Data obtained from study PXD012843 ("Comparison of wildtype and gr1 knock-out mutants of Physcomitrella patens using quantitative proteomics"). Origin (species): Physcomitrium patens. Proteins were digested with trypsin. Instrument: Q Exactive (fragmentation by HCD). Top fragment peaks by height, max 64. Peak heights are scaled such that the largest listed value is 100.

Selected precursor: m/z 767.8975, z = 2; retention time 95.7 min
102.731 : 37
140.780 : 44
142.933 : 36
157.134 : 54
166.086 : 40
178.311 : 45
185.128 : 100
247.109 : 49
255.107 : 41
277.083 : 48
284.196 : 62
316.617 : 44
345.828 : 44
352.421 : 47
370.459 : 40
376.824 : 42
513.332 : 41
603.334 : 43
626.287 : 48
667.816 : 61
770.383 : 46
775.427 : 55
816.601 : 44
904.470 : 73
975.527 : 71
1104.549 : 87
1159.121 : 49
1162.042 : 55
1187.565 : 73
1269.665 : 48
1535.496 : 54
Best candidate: ALVM[Oxidation]EAEATSQLQK
Confidence: 99%
Chemical formula: C64H111N17O24S; Mass error: +6.2 ppm; Matched intensity: 27%; Cleavages seen: 5 of 13; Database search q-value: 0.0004; From protein: Alanine--tRNA ligase (LOC112278428, A0A2K1IB12); Residues: 487-500; Taxon: Physcomitrium patens; Neutral mass: 1533.780 Da
Identified fragments:
m/z 775.427: y(7)
m/z 904.470: y(8)
m/z 1104.549: y(10)
m/z 185.128: b(2)
m/z 284.196: b(3)
m/z 157.134: a(2)